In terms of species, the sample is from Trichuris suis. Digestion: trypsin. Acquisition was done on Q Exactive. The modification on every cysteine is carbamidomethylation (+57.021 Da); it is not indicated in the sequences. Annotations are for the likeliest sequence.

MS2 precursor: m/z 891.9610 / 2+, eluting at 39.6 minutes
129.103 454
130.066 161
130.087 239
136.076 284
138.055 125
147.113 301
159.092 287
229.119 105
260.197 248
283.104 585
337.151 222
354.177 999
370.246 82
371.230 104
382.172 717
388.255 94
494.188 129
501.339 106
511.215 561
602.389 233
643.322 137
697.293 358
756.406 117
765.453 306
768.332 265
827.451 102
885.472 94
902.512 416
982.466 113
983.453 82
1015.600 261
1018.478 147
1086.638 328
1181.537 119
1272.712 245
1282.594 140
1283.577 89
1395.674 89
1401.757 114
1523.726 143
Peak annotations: y(1) +K at 147.113 | y(2) +L at 260.197 | y(3) +Q at 388.255 | y(4) +L at 501.339 | y(5) +T at 602.389 | y(6) +Y at 765.453 | y(7) +H at 902.512 | y(8) +L at 1015.600 | y(9) +A at 1086.638 | y(10) +W at 1272.712 | y(11) +E at 1401.757 | b(3) +(-17.03)-QGN at 283.104 | b(4) +V at 382.172 | b(5) +E at 511.215 | b(6) +W at 697.293 | b(7) +A at 768.332 | b(9) +LH at 1018.478 | b(10) +Y at 1181.537 | b(11) +T at 1282.594 | b(12) +L at 1395.674 | b(13) +Q at 1523.726 | y(1)-H2O at 129.103 | y(1)-NH3 at 130.087 | y(3)-H2O at 370.246 | y(3)-NH3 at 371.230 | y(14)-H2O^2 at 827.451 | b(5)-NH3 at 494.188 | a(4) at 354.177 | int. VE at 229.119 | imm. Y at 136.076 | imm. W at 159.092
Matches:
1. (-17.03)-QGNVEWALHYTLQLK (confidence 0.99)
Modifications: cyclisation to pyroglutamate on the N-terminus; Elemental formula: C83H123N21O23; Matched intensity: 88%; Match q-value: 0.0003; Protein: procollagen-proline 4-dioxygenase (M513_11518, A0A085LRK3); Measured neutral mass: 1781.907 Da; Stretches of unproven order: Q1-N3